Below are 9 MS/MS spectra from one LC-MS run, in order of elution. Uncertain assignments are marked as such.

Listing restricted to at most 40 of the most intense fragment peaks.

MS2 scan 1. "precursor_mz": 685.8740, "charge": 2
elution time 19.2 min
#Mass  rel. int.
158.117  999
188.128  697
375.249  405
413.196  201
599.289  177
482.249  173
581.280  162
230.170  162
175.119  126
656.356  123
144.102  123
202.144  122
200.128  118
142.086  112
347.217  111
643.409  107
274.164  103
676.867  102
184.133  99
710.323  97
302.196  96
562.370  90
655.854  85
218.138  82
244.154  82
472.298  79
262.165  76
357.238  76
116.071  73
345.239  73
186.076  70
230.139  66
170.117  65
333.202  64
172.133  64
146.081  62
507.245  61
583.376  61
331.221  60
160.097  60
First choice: (+229.16)-ELAEEK(+229.16)R with a calcium ion in place of two protons (+37.947 Da) (unlocalised) 40%
Fragment matches:
cleaved tag 230.170
y1+ 175.119
y3-H2O+ 643.409
prec-H2O++ 676.867
b4+ 710.323
b2+ 472.298
a1+ 331.221

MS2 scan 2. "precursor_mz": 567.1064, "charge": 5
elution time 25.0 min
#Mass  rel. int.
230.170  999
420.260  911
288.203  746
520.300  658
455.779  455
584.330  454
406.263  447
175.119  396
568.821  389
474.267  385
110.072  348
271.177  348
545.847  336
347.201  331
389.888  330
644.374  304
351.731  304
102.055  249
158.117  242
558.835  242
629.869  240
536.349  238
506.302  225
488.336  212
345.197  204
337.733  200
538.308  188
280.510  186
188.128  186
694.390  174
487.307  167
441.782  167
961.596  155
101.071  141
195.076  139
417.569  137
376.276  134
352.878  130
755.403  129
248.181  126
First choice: (+229.16)-DK(+229.16)HAEQM(+15.99)EEK(+229.16)EQGLGELR picked at isotope +1 99%
Fragment matches:
cleaved tag 230.170
b3++ 420.260
y2+ 288.203
b5++ 520.300
b4++ 455.779
b6++ 584.330
y1+ 175.119
y4+ 474.267
immonium H 110.072
y2-NH3+ 271.177
b5+++ 347.201
b6+++ 389.888
y6+ 644.374
b2++ 351.731
immonium E 102.055
y9++ 629.869
b1+ 345.197
b3+++ 280.510
y10++ 694.390
internal EK(+229.16) 487.307
immonium Q 101.071
y7-NH3+ 755.403

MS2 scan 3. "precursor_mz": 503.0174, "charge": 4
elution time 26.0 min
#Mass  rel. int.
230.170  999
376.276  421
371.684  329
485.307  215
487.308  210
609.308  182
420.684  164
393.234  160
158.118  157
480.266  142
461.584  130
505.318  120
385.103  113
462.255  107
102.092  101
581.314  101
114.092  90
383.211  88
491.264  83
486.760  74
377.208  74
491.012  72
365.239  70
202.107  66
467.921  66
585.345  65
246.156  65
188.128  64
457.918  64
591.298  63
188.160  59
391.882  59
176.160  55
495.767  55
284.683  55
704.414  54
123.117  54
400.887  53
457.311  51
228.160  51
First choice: (+229.16)-YSESVK(+229.16)DAQEK(+229.16) plus a calcium ion in place of two protons (+37.947 Da), site not determined 90%
Fragment matches:
cleaved tag 230.170
y1+ 376.276
y2-H2O+ 487.308
b3+ 609.308
y5-NH3++ 420.684
b1+ 393.234
b2+ 480.266
y2+ 505.318
b2-H2O+ 462.255
a3+ 581.314
a1+ 365.239
b3-H2O+ 591.298
y4+ 704.414

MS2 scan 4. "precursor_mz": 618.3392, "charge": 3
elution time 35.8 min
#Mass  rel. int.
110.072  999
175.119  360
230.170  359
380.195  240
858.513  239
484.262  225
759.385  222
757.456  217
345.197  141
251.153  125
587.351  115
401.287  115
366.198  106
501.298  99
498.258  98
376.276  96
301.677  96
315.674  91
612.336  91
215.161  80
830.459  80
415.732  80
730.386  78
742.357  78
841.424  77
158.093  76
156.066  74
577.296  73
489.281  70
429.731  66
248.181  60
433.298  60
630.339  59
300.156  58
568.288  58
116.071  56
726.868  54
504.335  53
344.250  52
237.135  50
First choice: (+229.16)-RDEEVHTGLGELLR 99%
Fragment matches:
immonium H 110.072
y1+ 175.119
cleaved tag 230.170
b4++ 380.195
b4+ 759.385
y7+ 757.456
b2++ 251.153
y5+ 587.351
y3+ 401.287
b2+ 501.298
b6++ 498.258
b3++ 315.674
y11++ 612.336
b4-NH3+ 742.357
b5-NH3+ 841.424
y1-NH3+ 158.093
b8++ 577.296
y9-H2O++ 489.281
b5++ 429.731
b3+ 630.339
internal LGE 300.156
b8-H2O++ 568.288
b11++ 726.868
internal VH 237.135

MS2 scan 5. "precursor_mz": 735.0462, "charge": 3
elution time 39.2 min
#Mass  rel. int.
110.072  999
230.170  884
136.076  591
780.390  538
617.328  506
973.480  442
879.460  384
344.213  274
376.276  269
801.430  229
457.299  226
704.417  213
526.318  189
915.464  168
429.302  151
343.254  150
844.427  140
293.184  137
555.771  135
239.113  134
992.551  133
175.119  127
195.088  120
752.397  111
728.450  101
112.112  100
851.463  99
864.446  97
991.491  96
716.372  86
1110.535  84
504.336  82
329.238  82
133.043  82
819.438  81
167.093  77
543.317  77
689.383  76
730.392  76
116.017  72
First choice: unknown

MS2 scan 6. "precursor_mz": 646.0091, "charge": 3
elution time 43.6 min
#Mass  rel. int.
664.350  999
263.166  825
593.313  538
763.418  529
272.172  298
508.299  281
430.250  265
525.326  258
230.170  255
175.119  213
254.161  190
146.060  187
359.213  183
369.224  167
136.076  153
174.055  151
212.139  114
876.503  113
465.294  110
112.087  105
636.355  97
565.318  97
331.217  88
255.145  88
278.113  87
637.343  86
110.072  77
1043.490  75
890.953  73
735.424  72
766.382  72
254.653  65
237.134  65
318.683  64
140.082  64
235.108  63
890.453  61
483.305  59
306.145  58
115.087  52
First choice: (+229.16)-EAYAVLSW(+3.99)EEPRPR 85%
Fragment matches:
b4+ 664.350
y4++ 263.166
b3+ 593.313
b5+ 763.418
y2+ 272.172
y4-NH3+ 508.299
b2+ 430.250
y4+ 525.326
cleaved tag 230.170
y1+ 175.119
y2-H2O+ 254.161
b1+ 359.213
immonium Y 136.076
b6+ 876.503
immonium R-NH3 112.087
y5-H2O+ 636.355
a3+ 565.318
a1+ 331.217
y2-NH3+ 255.145
internal SW(+3.99) 278.113
y5-NH3+ 637.343
y8-NH3+ 1043.490
a5+ 735.424
y6-NH3+ 766.382
y4-NH3++ 254.653
y5-H2O++ 318.683
internal AY 235.108
internal AYA 306.145

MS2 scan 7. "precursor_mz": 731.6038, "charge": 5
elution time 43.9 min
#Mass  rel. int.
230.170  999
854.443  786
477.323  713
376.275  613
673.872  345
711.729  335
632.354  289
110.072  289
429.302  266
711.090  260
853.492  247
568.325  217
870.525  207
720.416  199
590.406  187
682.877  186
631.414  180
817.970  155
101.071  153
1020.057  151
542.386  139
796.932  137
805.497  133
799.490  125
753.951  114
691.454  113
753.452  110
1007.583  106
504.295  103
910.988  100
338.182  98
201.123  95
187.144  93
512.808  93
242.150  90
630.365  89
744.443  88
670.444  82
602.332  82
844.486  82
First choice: K(+229.16)ALQEAHQQTLDDLQAEEDK(+229.16)VNTLTK(+229.16) 90% or (+229.16)-KALQEAHQQTLDDLQAEEDK(+229.16)VNTLTK(+229.16) 5%
The fragments leave the site open.
Fragment matches for the leading candidate:
cleaved tag 230.170
b13++ 854.443
y2+ 477.323
y1+ 376.275
b10-H2O++ 673.872
b9++ 632.354
immonium H 110.072
b2+ 429.302
y11++ 853.492
b8++ 568.325
b6+ 870.525
y3+ 590.406
b10++ 682.877
y7++ 631.414
y10++ 817.970
immonium Q 101.071
b3+ 542.386
b12++ 796.932
y5+ 805.497
b5+ 799.490
y9++ iso1 753.951
y4+ 691.454
y9++ 753.452
b7+ 1007.583
b7++ 504.295
b14++ 910.988
internal LQ 242.150
y9-H2O++ 744.443
b4+ 670.444
internal EDK(+229.16) 602.332
y11-H2O++ 844.486

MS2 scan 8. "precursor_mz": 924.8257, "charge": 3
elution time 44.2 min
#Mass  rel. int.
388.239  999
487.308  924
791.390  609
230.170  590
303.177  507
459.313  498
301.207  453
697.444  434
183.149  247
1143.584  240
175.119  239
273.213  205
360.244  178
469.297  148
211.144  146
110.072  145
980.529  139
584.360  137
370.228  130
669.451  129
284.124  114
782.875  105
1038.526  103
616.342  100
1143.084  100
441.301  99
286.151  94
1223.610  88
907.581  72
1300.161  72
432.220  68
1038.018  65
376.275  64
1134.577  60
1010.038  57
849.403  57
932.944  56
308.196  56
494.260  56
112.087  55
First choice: (+229.16)-ASVPIPIPADSRDNELNHAIEQR picked at isotope +1 99%
Fragment matches:
b2+ 388.239
b3+ 487.308
y13++ 791.390
cleaved tag 230.170
y2+ 303.177
a3+ 459.313
b1+ 301.207
b5+ 697.444
internal PI-CO 183.149
y20++ iso1 1143.584
y1+ 175.119
a1+ 273.213
a2+ 360.244
b3-H2O+ 469.297
internal PI 211.144
immonium H 110.072
y8+ 980.529
b4+ 584.360
b2-H2O+ 370.228
a5+ 669.451
internal PAD 284.124
y13-NH3++ 782.875
y18++ iso1 1038.526
y5+ 616.342
y20++ 1143.084
y2-NH3+ 286.151
y10+ 1223.610
b7+ 907.581
y3+ 432.220
y18++ 1038.018
y20-NH3++ 1134.577
b17++ 1010.038
y16++ 932.944
internal PIP 308.196
internal PIPAD 494.260
immonium R-NH3 112.087

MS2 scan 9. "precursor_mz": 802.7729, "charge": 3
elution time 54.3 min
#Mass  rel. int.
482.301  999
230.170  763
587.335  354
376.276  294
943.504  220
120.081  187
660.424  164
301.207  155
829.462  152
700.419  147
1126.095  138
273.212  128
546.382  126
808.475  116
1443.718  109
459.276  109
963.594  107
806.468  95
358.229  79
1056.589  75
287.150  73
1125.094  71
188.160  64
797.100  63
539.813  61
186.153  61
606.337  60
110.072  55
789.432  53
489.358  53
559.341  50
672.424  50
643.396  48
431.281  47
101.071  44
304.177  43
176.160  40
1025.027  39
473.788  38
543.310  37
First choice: (+229.16)-AGTQIENIEE(+14.02)DFRNGLK(+229.16) 45% or (+229.16)-AGTQIENIE(+14.02)EDFRNGLK(+229.16) 40%
The fragments leave the site open.
Fragment matches for the leading candidate:
y6++ 482.301
cleaved tag 230.170
b4+ 587.335
y1+ 376.276
b7+ 943.504
immonium F 120.081
y4+ 660.424
b1+ 301.207
b6+ 829.462
b5+ 700.419
a1+ 273.212
y3+ 546.382
b11+ 1443.718
b3+ 459.276
y6+ 963.594
b2+ 358.229
b8+ 1056.589
prec-NH3+++ 797.100
y7++ 539.813
y11++ 789.432
y2+ 489.358
a4+ 559.341
a5+ 672.424
y4-NH3+ 643.396
a3+ 431.281
immonium Q 101.071
internal FR 304.177
y6-NH3++ 473.788

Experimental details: organism=Mus musculus. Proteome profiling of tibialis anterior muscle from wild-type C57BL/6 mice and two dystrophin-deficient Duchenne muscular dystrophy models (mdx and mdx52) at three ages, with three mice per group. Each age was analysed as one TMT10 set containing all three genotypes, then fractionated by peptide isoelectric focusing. Experimental condition: strain: C57BL/6 background; material: tibialis anterior muscle; health: mixed: healthy and Duchenne muscular dystrophy models; multiplexed genotypes: wild type, mdx, mdx52 (3 mice each); fraction: IEF fraction 64. Protease: trypsin. Data were collected with HCD fragmentation on Q Exactive.